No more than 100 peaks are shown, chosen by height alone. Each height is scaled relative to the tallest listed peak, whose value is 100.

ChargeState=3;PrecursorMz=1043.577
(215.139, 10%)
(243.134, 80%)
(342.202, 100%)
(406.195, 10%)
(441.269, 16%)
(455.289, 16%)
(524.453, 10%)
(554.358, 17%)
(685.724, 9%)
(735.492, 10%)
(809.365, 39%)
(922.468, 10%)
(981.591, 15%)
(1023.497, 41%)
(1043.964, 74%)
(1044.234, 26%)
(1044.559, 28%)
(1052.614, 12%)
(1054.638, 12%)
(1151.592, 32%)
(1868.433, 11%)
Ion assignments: 215.139 a2; 243.134 b2; 342.202 b3; 406.195 y4; 441.269 EVLV internal; 455.289 b4; 554.358 b5; 809.365 y9; 981.591 b9; 1023.497 y11; 1151.592 y12
Assignment: IEVLVADKLAKPIIDDIMKTISTGSASDGK
Posterior probability: 90%
Other contenders: none
PTMs: none
Formula: C137H238N34O46S
Backbone bonds with an ion: 9 of 29
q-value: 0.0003
Protein: Nitrogen regulatory protein P-II (NVIE_014570, A0A060HJJ5)
Protein positions: 63-92
Taxon: Nitrososphaera viennensis
Observed mass: 3127.709 Da
Order not fixed by the main ion series: I1-E2, A6-L9, A10-M18, T20-I21, S22-A26, S27-K30

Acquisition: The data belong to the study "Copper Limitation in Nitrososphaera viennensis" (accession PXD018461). The material is from Nitrososphaera viennensis EN76. Recorded for this sample: strain: EN76; material: cells; treatment: copper limitation (TETA chelator); time: 13 days; extract: TRIzol protein extract. The digest was prepared with trypsin. Source instrument: Q Exactive Plus. The peak lists were processed by MaxQuant, which moves fragments of known charge to their 1+ m/z.